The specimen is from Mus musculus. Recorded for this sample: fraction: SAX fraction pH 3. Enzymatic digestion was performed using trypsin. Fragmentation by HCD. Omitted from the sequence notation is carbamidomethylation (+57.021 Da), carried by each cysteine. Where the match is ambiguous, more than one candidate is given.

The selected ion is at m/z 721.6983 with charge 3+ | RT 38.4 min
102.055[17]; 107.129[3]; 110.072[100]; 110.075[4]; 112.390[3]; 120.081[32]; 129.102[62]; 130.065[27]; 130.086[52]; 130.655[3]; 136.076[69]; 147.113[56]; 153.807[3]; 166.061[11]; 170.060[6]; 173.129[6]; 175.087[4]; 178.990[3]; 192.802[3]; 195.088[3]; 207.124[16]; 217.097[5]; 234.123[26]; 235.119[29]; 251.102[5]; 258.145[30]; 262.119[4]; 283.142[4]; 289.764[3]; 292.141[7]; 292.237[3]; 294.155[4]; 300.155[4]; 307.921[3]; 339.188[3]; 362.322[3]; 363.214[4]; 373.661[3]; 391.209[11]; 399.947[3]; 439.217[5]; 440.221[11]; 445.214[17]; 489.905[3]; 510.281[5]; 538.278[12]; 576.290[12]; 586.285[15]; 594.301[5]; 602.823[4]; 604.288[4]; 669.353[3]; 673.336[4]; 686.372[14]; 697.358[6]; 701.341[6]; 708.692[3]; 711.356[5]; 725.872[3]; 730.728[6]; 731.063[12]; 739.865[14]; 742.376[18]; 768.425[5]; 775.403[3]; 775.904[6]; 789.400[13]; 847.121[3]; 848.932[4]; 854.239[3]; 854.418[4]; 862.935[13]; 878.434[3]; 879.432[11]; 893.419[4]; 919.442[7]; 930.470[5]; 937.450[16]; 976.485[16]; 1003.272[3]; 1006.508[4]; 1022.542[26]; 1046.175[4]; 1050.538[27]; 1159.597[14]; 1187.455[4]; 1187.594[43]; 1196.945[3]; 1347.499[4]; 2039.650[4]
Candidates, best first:
1. NFASRPYTIHPHGVFYEK - 0.99
Mods: none
Precursor error: +1.5 ppm
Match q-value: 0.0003
Protein's organism: Mus musculus
Precursor neutral mass: 2162.073 Da
What each peak is: 102.055 = immonium E, 110.072 = immonium H, 120.081 = immonium F, 129.102 = y1-H2O, 130.086 = y1-NH3, 136.076 = immonium Y, 147.113 = y1, 195.088 = internal HG, 207.124 = internal HP-CO, 234.123 = a2, 235.119 = internal HP, 258.145 = y2-H2O, 262.119 = b2, 292.141 = internal PHG, 294.155 = internal HGV, 391.209 = internal PHGV, 439.217 = y3, 440.221 = y7 2+, 538.278 = internal PHGVF, 576.290 = b5, 586.285 = y4, 594.301 = b10 2+, 673.336 = b6, 701.341 = internal PHGVFY, 711.356 = b12 2+, 739.865 = b13 2+, 742.376 = y6, 789.400 = b14 2+, 854.418 = b15-NH3 2+, 862.935 = b15 2+, 879.432 = y7, 919.442 = b8-H2O, 937.450 = b8, 976.485 = y8, 1022.542 = a9, 1050.538 = b9, 1159.597 = a10, 1187.594 = b10